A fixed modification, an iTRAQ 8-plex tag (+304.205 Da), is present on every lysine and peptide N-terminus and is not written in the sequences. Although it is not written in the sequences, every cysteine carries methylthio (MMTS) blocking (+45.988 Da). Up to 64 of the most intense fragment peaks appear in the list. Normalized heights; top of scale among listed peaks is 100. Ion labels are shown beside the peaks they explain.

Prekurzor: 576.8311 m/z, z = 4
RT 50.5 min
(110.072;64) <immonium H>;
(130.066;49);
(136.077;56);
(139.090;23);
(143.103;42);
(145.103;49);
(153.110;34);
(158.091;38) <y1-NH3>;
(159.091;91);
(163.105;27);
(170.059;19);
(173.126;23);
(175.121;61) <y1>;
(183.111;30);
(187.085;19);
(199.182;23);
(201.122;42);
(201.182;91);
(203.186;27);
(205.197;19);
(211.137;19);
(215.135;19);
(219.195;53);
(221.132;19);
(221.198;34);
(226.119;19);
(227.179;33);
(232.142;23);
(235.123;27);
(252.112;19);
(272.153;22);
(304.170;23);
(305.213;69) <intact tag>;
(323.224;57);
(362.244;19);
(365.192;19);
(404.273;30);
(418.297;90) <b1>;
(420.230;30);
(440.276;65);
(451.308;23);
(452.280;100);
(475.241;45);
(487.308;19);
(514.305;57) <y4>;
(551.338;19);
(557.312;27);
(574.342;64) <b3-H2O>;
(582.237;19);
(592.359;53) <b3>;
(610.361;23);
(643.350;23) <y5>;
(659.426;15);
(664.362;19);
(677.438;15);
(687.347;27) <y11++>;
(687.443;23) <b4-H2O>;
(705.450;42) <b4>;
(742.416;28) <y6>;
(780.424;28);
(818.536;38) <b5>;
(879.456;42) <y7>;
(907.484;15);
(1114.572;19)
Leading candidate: LSSLIILM[Oxidation]PHHVEPLER
Match probability: 0.99
Competing matches: none
Error: -1.1 ppm
Explained intensity: 31%
Cleavages seen: 10 of 16
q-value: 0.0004
Species: Homo sapiens
Precursor neutral mass: 2303.295 Da

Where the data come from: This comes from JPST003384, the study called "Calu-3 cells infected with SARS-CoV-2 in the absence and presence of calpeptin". The specimen is from Homo sapiens. Sample details: strain: Calu-3; material: cells. Proteins were subjected to digestion with trypsin. Spectra were acquired on TripleTOF 5600.